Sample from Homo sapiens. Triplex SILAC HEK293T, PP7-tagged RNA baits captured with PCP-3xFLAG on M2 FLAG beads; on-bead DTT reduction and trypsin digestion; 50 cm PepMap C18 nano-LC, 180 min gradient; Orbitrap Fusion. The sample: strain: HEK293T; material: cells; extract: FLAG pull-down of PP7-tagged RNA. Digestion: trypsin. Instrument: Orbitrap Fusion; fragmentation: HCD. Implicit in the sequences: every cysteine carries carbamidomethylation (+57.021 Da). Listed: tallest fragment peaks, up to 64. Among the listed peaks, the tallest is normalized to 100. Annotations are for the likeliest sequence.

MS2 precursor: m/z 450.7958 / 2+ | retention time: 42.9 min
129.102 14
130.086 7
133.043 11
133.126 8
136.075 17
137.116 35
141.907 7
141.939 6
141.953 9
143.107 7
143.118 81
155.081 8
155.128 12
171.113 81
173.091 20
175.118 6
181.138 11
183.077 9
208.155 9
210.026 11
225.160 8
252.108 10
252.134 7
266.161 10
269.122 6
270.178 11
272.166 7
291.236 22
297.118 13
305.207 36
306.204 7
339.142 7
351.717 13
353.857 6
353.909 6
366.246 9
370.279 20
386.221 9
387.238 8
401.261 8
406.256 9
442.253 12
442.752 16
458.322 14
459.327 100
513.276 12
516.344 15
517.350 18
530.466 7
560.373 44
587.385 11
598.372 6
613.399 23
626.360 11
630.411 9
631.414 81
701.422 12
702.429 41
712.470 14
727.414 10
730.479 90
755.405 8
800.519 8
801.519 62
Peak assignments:
m/z 155.128: y1
m/z 291.236: y2
m/z 459.327: y4
m/z 560.373: y5
m/z 631.414: y6
m/z 730.479: y7
m/z 801.519: y8
m/z 401.261: y8++
m/z 171.113: b2
m/z 270.178: b3
m/z 137.116: y1-H2O
m/z 613.399: y6-H2O
m/z 712.470: y7-H2O
m/z 143.118: a2
m/z 155.081: int AT-H2O
m/z 173.091: int AT
m/z 208.155: int AK(+8)
m/z 305.207: int PAK(+8)
m/z 406.256: int TPAK(+8)
Putative peptide: VAVATPAK(+8)K(+8) (prob. 0.99)
Modifications: a heavy SILAC label on K8 and a heavy SILAC label on K9 | Explained intensity: 61% | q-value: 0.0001 | Species: Homo sapiens | Precursor neutral mass: 899.577 Da | Order not shown by the fragments: P6-A7